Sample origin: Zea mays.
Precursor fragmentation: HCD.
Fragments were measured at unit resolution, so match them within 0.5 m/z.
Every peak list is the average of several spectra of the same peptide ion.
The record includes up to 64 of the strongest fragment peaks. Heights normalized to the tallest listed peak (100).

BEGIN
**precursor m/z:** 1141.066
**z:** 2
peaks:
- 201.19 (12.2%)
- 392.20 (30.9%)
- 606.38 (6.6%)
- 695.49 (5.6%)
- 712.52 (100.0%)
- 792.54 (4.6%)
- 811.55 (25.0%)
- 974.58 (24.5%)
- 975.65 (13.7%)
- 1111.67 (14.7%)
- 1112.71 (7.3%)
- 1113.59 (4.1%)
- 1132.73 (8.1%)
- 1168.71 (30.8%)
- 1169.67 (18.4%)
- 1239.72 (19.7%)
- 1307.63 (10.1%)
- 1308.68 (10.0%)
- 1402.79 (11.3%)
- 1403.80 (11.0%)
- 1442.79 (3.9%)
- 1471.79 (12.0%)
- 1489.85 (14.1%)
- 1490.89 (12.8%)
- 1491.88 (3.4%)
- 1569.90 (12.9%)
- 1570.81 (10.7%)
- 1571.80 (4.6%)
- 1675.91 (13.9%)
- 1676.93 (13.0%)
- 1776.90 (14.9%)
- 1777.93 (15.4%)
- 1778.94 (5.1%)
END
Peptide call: DLYITGESYAGHYVPQLAQR [0.99]
Modified residues: none | Intensity explained: 96% | Cleavages seen: 11 of 19 | Residues the ladder does not order: D1-Y3, G6-E7, P15-R20
Peak identities: 712.52 y6 | 811.55 y7 +V | 974.58 y8 +Y | 1111.67 y9 +H | 1168.71 y10 +G | 1239.72 y11 +A | 1402.79 y12 +Y | 1489.85 y13 +S | 1675.91 y15 +GE | 1776.90 y16 +T | 392.20 b3 +DLY | 606.38 b5 +IT | 792.54 b7 +GE | 1113.59 b10 +SYA | 1307.63 b12 +GH | 1569.90 b14 +YV | 695.49 y6-NH3 | 1471.79 y13-H2O | 201.19 a2 | 1442.79 a13 | 975.65 y8 iso1 | 1112.71 y9 iso1 | 1169.67 y10 iso1 | 1308.68 b12 iso1 | 1403.80 y12 iso1 | 1490.89 y13 iso1 | 1570.81 b14 iso1 | 1676.93 y15 iso1 | 1777.93 y16 iso1